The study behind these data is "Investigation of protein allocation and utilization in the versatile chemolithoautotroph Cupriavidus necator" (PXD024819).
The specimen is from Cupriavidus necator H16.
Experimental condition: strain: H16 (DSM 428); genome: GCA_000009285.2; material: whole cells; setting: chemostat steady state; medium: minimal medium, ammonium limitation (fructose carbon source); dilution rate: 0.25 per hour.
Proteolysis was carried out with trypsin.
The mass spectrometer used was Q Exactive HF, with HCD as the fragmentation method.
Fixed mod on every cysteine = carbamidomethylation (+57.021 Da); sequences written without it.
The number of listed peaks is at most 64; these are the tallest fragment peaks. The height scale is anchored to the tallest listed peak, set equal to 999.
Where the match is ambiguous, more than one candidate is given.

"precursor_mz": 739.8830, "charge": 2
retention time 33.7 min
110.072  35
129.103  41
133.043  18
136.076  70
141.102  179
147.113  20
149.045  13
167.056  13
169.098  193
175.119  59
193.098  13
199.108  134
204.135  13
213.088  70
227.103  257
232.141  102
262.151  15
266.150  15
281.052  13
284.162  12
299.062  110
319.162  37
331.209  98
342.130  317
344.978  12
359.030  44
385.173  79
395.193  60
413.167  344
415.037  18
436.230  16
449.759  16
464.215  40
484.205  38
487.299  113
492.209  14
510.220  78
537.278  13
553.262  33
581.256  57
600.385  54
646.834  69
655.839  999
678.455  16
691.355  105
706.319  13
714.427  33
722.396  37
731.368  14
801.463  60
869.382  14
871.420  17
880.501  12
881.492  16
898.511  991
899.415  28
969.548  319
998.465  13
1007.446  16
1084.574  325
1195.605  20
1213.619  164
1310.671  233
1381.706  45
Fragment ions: 175.119 = y1 +R, 232.141 = y2 +G, 331.209 = y3 +V, 487.299 = y5 +GV, 600.385 = y6 +L, 714.427 = y7 +N, 801.463 = y8 +S, 898.511 = y9 +P, 449.759 = y9 2+, 969.548 = y10 +A, 1084.574 = y11 +D, 1213.619 = y12 +E, 1310.671 = y13 +P, 655.839 = y13 2+, 1381.706 = y14 +A, 691.355 = y14 2+, 169.098 = b2 +PA, 266.150 = b3 +P, 395.193 = b4 +E, 510.220 = b5 +D, 581.256 = b6 +A, 880.501 = y9-H2O, 881.492 = y9-NH3, 1195.605 = y12-H2O, 646.834 = y13-H2O 2+, 492.209 = b5-H2O, 141.102 = a2, 553.262 = a6, 731.368 = parent-NH3 2+, 199.108 = int. PE-CO, 227.103 = int. PE, 342.130 = int. PED, 413.167 = int. APED
Shortlist: {"PAPEDAPSNLGVVGR": 0.99}
Modifications: none
Explained intensity: 86%
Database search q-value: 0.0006
Precursor neutral mass: 1477.751 Da